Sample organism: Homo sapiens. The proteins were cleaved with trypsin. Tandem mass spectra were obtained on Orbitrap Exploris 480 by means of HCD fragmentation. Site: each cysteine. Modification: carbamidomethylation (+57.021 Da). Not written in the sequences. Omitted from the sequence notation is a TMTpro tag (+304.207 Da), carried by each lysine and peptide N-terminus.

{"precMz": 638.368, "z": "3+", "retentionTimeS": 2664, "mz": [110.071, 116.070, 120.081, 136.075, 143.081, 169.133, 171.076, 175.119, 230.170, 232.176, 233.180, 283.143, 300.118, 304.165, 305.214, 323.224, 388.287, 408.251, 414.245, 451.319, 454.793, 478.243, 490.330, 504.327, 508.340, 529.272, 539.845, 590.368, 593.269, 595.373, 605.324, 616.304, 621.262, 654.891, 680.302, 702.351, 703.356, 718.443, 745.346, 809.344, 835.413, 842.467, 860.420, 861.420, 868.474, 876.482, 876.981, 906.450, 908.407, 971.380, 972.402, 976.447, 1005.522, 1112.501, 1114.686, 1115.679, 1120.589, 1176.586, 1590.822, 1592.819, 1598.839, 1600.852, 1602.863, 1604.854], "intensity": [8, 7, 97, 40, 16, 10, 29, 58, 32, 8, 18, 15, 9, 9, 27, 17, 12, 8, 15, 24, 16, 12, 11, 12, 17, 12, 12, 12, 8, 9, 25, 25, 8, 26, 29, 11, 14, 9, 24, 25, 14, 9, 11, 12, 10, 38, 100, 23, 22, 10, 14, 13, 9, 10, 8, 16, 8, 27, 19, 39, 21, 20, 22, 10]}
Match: KGNVATEISTER
Certainty: firm, 99%
Modified residues: only the fixed ones
Share of listed intensity explained: 21%
Bonds covered: 7 of 11
Source protein: Apolipoprotein B-100 (APOB, P04114)
Protein positions: 196-207
Protein's organism: Homo sapiens
Stretches of unproven order: G2-N3, I8-E11
Fragment matches: 175.119 (y1); 305.214 (whole tag); 454.793 (b3^2); 504.327 (b4^2); 539.845 (b5^2); 590.368 (b6^2); 605.324 (y5); 654.891 (b7^2); 835.413 (y7); 906.450 (y8); 1005.522 (y9); 1176.586 (y11)